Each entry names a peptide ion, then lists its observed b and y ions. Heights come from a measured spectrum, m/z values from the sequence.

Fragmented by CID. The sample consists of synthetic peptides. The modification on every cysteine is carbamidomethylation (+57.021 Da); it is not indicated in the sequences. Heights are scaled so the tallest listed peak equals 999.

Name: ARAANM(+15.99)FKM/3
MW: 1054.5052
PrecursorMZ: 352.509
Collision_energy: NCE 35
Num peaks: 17
150.058 416 y1
213.114 42 y3++
228.146 42 b2
242.635 166 b5++
278.153 333 y2
286.632 666 y4++
299.183 42 b3
316.153 999 b6++
343.654 666 y5++
370.220 250 b4
389.687 42 b7++
414.691 42 y7++
425.222 999 y3
453.734 708 b8++
484.263 333 b5
572.257 333 y4
778.366 83 b7

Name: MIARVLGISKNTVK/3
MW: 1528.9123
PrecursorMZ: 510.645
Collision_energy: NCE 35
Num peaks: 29
245.132 30 b2
246.181 20 y2
286.173 10 b5++
338.703 70 y6++
342.715 20 b6++
371.226 20 b7++
395.245 30 y7++
423.756 60 y8++
427.768 10 b8++
461.272 60 y4
471.284 20 b9++
472.270 30 b4
480.298 20 y9++
535.331 10 b10++
571.338 70 b5
589.367 60 y5
592.353 20 b11++
607.883 20 y11++
642.876 50 b12++
643.401 999 y12++
676.399 190 y6
684.423 120 b6
692.411 70 b13++
699.943 220 y13++
741.444 170 b7
789.483 30 y7
846.504 70 y8
854.528 160 b8
941.560 30 b9

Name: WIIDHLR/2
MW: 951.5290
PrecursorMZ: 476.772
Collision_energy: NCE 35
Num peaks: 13
175.119 20 y1
288.203 20 y2
300.171 220 b2
327.190 60 y5++
383.732 20 y6++
413.255 30 b3
425.262 100 y3
528.282 20 b4
540.289 180 y4
653.373 999 y5
665.341 20 b5
766.457 50 y6
778.425 20 b6

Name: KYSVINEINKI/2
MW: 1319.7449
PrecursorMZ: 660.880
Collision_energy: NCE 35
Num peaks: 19
260.197 133 y2
292.166 266 b2
374.240 266 y3
478.266 333 b4
487.324 266 y4
531.285 67 b9++
591.350 599 b5
595.332 866 b10++
596.832 932 y10++
616.366 200 y5
705.393 67 b6
730.409 666 y6
834.436 333 b7
843.493 466 y7
942.562 333 y8
947.520 932 b8
1029.594 932 y9
1061.563 866 b9
1192.657 999 y10

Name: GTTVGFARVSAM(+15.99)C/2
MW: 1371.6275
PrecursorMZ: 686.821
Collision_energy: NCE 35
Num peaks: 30
326.084 270 y2
359.193 60 b4
370.165 40 y6++
395.714 30 b8++
397.121 390 y3
405.683 30 y7++
416.214 40 b5
445.248 20 b9++
479.218 30 y8++
484.153 999 y4
488.764 20 b10++
507.728 50 y9++
524.283 50 b11++
557.263 160 y10++
563.282 130 b6
583.221 280 y5
597.800 160 b12++
607.786 120 y11++
634.320 739 b7
658.310 320 y12++
739.323 290 y6
790.421 310 b8
810.360 460 y7
889.489 589 b9
957.428 260 y8
976.521 749 b10
1014.450 699 y9
1047.558 470 b11
1113.518 60 y10
1194.594 290 b12

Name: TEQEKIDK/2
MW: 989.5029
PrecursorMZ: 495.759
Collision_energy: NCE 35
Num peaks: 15
147.113 174 y1
231.098 478 b2
262.140 261 y2
359.156 130 b3
375.224 304 y3
380.714 348 y6++
422.706 174 b7++
445.235 348 y7++
488.199 304 b4
503.319 217 y4
616.294 174 b5
632.361 391 y5
729.378 261 b6
760.420 999 y6
844.405 652 b7

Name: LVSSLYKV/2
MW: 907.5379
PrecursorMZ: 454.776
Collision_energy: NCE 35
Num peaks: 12
246.181 90 y2
300.192 290 b3
387.224 120 b4
396.237 999 b7++
398.234 20 y7++
409.245 270 y3
500.308 110 b5
522.329 120 y4
609.361 719 y5
663.371 340 b6
696.393 10 y6
791.466 539 b7

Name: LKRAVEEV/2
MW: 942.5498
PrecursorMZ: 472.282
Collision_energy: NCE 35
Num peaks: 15
242.186 70 b2
247.129 40 y2
284.700 20 b5++
349.221 70 b6++
351.693 20 y6++
376.171 40 y3
398.287 60 b3
413.743 999 b7++
415.740 70 y7++
546.277 10 y5
568.393 280 b5
697.436 400 b6
702.378 160 y6
826.478 120 b7
830.473 10 y7

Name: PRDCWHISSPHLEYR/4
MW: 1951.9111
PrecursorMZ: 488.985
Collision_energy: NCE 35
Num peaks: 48
169.595 20 y2++
175.119 50 y1
185.098 30 b3++
234.116 10 y3++
254.161 60 b2
272.145 20 y6+++
290.658 80 y4++
322.485 20 b7+++
330.166 30 y8+++
338.182 549 y2
351.496 30 b8+++
358.153 70 b5++
359.188 220 y5++
369.188 160 b3
407.714 280 y6++
412.857 609 b10+++
413.547 350 y10+++
426.682 749 b6++
451.230 160 y7++
458.544 789 b11+++
467.225 559 y3
475.574 100 y11+++
483.224 210 b7++
494.746 60 y8++
496.238 50 b12+++
526.740 50 b8++
529.219 320 b4
539.253 300 b13+++
551.288 509 y9++
567.260 70 y13+++
570.256 320 b9++
580.309 999 y4
593.607 90 b14+++
618.783 500 b10++
619.817 360 y10++
687.312 360 b11++
712.857 10 y11++
715.298 120 b5
717.368 100 y5
792.872 60 y12++
808.375 10 b13++
814.421 100 y6
850.386 40 y13++
852.357 60 b6
889.907 20 b14++
901.453 30 y7
965.441 20 b7
988.485 50 y8

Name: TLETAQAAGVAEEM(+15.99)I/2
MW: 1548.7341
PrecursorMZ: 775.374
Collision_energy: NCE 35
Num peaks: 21
279.137 77 y2
408.180 230 y3
445.229 77 b4
516.266 115 b5
537.222 154 y4
608.260 999 y5
644.325 768 b6
707.328 154 y6
715.362 230 b7
764.349 615 y7
786.399 115 b8
835.387 384 y8
843.421 77 b9
906.424 461 y9
942.489 922 b10
1013.526 230 b11
1034.482 115 y10
1105.519 115 y11
1142.569 115 b12
1206.567 77 y12
1271.611 38 b13

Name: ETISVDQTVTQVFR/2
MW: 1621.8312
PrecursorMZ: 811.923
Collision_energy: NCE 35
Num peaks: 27
322.187 120 y2
344.182 10 b3
421.256 100 y3
425.743 20 y7++
431.214 30 b4
489.772 20 y8++
530.282 80 b5
549.314 150 y4
596.820 50 y10++
640.336 70 y11++
645.309 70 b6
650.362 410 y5
696.878 490 y12++
747.402 70 y13++
749.430 220 y6
773.368 100 b7
850.478 150 y7
874.415 30 b8
973.484 50 b9
978.537 150 y8
1074.531 30 b10
1093.564 999 y9
1192.632 110 y10
1202.590 30 b11
1279.664 130 y11
1301.658 40 b12
1448.727 30 b13

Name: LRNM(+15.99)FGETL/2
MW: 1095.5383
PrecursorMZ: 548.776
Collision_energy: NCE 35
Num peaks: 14
233.150 263 y2
270.192 63 b2
362.192 11 y3
419.214 32 y4
432.705 53 b7++
483.229 999 b8++
492.234 21 y8++
531.271 210 b4
566.282 42 y5
678.339 179 b5
735.361 74 b6
827.360 63 y7
864.403 547 b7
965.451 95 b8